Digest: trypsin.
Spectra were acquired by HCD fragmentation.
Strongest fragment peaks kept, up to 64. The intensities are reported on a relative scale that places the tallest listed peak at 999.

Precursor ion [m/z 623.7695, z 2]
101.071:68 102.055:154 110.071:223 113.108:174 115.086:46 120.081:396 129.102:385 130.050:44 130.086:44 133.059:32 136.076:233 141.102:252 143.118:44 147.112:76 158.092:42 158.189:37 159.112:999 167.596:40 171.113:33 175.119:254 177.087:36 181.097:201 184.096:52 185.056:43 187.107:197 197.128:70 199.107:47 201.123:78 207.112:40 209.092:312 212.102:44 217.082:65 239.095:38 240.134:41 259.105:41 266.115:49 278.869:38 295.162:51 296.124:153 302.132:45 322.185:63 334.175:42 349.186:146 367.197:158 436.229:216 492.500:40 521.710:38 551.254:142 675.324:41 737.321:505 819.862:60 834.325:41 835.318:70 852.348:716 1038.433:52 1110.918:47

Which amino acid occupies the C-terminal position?
Arginine, written R.

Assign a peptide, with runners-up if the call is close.
1) (pyro)-QPSVDGEDNFR - secure, 99%

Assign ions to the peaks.
101.07 [imm Q], 102.06 [imm E], 120.08 [imm F], 158.09 [y1-NH3], 159.11 [internal-SV-CO], 175.12 [y1], 181.10 [a2], 187.11 [internal-SV], 209.09 [b2], 296.12 [b3], 302.13 [internal-SVD], 322.19 [y2], 436.23 [y3], 551.25 [y4], 737.32 [y6], 834.33 [y7-H2O], 835.32 [y7-NH3], 852.35 [y7], 1038.43 [y9]

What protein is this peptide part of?
Leucine-rich repeat-containing protein 14 (LRRC14, Q15048), residues 264 to 274.